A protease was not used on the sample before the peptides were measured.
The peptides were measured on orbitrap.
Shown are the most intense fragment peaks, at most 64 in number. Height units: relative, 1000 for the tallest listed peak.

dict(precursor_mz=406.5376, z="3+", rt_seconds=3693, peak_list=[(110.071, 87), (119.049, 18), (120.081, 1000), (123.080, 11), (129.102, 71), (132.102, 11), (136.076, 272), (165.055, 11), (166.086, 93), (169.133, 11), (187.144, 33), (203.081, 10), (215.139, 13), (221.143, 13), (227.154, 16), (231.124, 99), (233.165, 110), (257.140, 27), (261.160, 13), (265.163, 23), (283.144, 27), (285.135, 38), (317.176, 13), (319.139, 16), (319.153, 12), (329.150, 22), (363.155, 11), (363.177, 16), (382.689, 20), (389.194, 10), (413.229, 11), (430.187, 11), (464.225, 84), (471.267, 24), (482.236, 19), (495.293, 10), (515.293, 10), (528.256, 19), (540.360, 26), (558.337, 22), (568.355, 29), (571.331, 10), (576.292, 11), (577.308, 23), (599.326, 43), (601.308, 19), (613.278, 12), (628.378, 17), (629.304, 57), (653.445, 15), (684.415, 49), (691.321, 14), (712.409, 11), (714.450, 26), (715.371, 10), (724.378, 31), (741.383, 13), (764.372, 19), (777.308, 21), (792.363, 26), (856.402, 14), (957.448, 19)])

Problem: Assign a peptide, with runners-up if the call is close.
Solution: FITDKHFYF [0.99]

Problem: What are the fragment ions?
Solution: [(120.081, "Imm-F"), (136.076, "Imm-Y"), (233.165, "a(2)"), (166.086, "y(1)"), (110.071, "Imm-H"), (285.135, "int(HF)"), (187.144, "int(IT-CO)"), (724.378, "b(6)-H2O"), (257.140, "int(HF-CO)"), (329.150, "y(2)"), (528.256, "int(DKHF)"), (957.448, "y(7)"), (482.236, "int(TDKH)"), (856.402, "y(6)"), (215.139, "int(IT)"), (261.160, "b(2)"), (613.278, "y(4)"), (576.292, "int(KHFY)"), (413.229, "int(KHF)")]

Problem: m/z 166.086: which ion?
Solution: You are looking at y(1) at m/z 166.086, which corresponds to the last residue (F), charge 1+.

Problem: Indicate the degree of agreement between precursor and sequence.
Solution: m/z (calc) = 406.5378; error = -0.6 ppm.

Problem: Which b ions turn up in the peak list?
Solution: b2.